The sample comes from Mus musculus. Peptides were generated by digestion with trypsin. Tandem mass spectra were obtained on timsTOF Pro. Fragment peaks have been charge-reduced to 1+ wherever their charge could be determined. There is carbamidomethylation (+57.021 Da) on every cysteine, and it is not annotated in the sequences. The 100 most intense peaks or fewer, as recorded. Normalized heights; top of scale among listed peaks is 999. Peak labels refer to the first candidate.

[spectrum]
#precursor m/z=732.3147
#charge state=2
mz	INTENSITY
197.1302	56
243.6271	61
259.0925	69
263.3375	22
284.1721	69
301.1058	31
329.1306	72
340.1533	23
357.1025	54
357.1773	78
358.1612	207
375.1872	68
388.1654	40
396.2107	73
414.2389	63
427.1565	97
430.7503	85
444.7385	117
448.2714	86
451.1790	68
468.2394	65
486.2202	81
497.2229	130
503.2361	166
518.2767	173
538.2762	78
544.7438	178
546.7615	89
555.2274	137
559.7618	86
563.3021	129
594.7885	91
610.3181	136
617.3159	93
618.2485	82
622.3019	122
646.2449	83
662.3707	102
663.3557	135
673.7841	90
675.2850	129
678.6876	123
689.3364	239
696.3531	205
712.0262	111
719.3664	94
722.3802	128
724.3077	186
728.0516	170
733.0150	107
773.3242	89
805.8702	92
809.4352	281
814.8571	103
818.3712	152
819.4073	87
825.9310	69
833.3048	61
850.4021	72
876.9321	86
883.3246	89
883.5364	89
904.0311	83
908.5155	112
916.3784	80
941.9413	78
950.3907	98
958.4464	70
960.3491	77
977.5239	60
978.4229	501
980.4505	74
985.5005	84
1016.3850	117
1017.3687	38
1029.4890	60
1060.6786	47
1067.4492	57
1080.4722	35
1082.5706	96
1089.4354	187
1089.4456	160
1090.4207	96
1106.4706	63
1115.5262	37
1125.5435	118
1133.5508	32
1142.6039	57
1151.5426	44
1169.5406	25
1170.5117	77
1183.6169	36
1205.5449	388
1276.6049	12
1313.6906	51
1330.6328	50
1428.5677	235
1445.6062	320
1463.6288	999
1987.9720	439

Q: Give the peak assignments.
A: y2+ = 284.1721, y4+ = 518.2767, y6+ = 689.3364, y9+ = 1106.4706, y10+ = 1205.5449, b2+ = 259.0925, b3+ = 358.1612, b4+ = 486.2202, b5+ = 646.2449, y9-NH3+ = 1089.4456, b3-H2O+ = 340.1533, prec+ = 1463.6288

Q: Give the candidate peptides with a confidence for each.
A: EEVQCEGNSFHK
Estimated probability: 0.99
Also possible: nothing close

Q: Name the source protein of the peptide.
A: Cysteine and glycine-rich protein 1 (Csrp1, P97315), residues 21 to 32.

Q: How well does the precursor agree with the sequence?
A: We calculate m/z 732.3146, so the error is +0.1 ppm.

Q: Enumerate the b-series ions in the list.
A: b2, b3, b4 and b5.

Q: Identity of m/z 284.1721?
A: Ion: y2+. m/z: 284.1721. Corresponds to the last 2 residues (HK), charge 1+.